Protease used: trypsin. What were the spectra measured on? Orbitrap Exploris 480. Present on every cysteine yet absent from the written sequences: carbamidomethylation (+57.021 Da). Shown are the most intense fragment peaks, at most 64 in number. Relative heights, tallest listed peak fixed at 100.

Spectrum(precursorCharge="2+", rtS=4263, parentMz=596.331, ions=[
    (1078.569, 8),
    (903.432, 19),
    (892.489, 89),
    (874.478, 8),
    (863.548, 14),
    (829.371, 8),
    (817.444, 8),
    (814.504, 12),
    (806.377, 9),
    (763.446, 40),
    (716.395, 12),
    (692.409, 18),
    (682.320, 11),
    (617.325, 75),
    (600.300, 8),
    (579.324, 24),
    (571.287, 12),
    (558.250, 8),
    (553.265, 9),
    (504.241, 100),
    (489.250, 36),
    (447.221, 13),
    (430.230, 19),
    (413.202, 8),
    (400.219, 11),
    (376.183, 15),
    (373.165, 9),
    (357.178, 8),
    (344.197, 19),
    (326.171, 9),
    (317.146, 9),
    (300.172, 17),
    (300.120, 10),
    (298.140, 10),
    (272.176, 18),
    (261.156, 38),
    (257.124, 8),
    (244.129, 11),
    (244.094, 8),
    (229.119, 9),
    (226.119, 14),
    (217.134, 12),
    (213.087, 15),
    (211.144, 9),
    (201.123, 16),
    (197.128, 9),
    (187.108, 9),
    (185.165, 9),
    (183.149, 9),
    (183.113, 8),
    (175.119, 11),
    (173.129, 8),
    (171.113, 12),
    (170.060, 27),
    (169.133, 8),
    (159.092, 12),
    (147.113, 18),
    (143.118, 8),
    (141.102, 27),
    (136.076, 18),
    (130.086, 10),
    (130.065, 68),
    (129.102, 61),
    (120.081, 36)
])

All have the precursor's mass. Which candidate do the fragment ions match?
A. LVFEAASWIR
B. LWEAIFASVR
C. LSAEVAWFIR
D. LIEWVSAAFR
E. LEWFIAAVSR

B, which is LWEAIFASVR. How many b and y ions match? 2 for A, 7 for B, 3 for C, 2 for D and 3 for E.

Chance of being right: 99%
Ions assigned: 892.489 y8; 763.446 y7; 120.081 imm. F; 579.324 y5; 344.197 y3-NH3; 692.409 y6; 272.176 a2; 300.172 b2; 159.092 imm. W; 175.119 y1; 1078.569 y9; 874.478 y8-H2O